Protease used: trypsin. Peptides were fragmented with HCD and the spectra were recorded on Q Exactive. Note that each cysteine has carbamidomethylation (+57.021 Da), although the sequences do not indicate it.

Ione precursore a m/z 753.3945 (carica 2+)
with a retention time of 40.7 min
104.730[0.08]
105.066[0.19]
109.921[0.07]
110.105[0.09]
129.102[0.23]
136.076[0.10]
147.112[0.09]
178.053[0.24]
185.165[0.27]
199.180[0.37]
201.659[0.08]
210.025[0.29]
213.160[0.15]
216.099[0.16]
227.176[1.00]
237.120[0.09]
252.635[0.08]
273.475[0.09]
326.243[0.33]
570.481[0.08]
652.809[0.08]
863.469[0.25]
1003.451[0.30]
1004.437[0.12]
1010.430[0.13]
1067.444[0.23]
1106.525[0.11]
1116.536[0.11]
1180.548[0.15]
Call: ILVIGGGTAGCAM[Oxidation]AAK, high, 90%
Formula: C63H112N18O20S2; Monoisotopic mass: 1504.7742 Da; Precursor error: +0.2 ppm; Share of listed intensity explained: 58%; Bonds covered: 5 of 15; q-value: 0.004; Observed mass: 1504.774 Da; Order not fixed by the main ion series: G6-A15
Fragment ions: 147.11: y1+ | 1010.43: y11+ | 1067.44: y12+ | 1180.55: y13+ | 227.18: b2+ | 326.24: b3+ | 129.10: y1-H2O+ | 1116.54: y13-CH4SO+ | 199.18: a2+ | 185.17: int. LV-CO | 213.16: int. LV | 216.10: int. GGT